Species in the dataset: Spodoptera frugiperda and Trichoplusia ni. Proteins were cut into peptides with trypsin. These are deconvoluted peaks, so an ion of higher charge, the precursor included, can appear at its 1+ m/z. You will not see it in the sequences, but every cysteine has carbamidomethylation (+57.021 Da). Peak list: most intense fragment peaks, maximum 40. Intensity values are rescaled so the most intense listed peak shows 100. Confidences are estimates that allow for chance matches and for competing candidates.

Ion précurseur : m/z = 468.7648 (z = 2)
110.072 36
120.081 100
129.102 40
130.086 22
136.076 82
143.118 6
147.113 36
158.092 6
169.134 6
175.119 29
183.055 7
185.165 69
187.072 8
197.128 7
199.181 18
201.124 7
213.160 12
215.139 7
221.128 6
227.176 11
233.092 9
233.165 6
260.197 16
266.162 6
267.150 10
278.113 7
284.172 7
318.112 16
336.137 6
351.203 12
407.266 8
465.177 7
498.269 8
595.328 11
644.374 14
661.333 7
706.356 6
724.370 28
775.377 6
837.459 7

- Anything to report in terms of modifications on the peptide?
  No modifications to list.

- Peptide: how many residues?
  8 residues in total.

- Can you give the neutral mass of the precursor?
  Using (m/z − 1.00728) × 2, the mass is 935.515 Da.

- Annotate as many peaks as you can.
  147.113 y1; 260.197 y2; 407.266 y3; 595.328 y5; 724.370 y6; 837.459 y7; 213.160 b2; 129.102 y1-H2O; 130.086 y1-NH3; 706.356 y6-H2O; 185.165 a2; 187.072 internal EG; 318.112 internal EGM; 336.137 internal GMF; 465.177 internal EGMF; 120.081 immonium F

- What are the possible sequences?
  VIEGMFLK
ID confidence: 0.99

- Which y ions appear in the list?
  y1, y2, y3, y5, y6 and y7.

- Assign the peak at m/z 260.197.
  The ion observed at m/z 260.197 is y2. It represents the last 2 residues (LK), charge 1+.

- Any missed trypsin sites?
  The peptide contains none.